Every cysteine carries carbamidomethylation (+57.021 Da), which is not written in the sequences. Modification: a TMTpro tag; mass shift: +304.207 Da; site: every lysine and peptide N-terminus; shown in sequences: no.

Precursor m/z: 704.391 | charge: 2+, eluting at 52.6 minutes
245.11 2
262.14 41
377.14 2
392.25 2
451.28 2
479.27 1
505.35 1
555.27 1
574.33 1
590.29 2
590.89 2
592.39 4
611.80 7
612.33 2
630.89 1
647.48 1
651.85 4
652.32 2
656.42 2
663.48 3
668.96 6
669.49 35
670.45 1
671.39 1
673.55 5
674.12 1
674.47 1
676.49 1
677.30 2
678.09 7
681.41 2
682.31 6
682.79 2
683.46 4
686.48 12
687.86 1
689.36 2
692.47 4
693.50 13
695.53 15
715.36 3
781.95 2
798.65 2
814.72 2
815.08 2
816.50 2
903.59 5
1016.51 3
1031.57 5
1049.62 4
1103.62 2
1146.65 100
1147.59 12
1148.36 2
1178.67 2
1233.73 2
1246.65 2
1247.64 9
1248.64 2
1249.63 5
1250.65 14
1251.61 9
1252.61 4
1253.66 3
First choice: SSITPIGAN[+0.9840]SR
Assignment confidence: 0.99
PTMs: deamidation on N9; Chemical formula: C53[13C]7H103N15[15N]2O21; Monoisotopic mass: 1406.7690 Da; Backbone bonds with an ion: 7 of 10; Neutral mass: 1406.767 Da
Ion assignments:
  262.14 y(2)
  377.14 y(3)
  715.36 y(7)
  816.50 y(8)
  1016.51 y(10)
  392.25 b(1)
  592.39 b(3)
  693.50 b(4)
  903.59 b(6)
  1031.57 b(8)
  1146.65 b(9)
  1233.73 b(10)
  695.53 precursor-H2O^2
  1147.59 b(9) iso1

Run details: The sample derives from Streptomyces formicae. Sample details: material: whole-cell biomass; medium: SFM agar; time: 5 days growth. Proteolysis was carried out with trypsin. Recorded with CID fragmentation (instrument: Orbitrap Eclipse). Fragment m/z values are accurate only to about 0.5.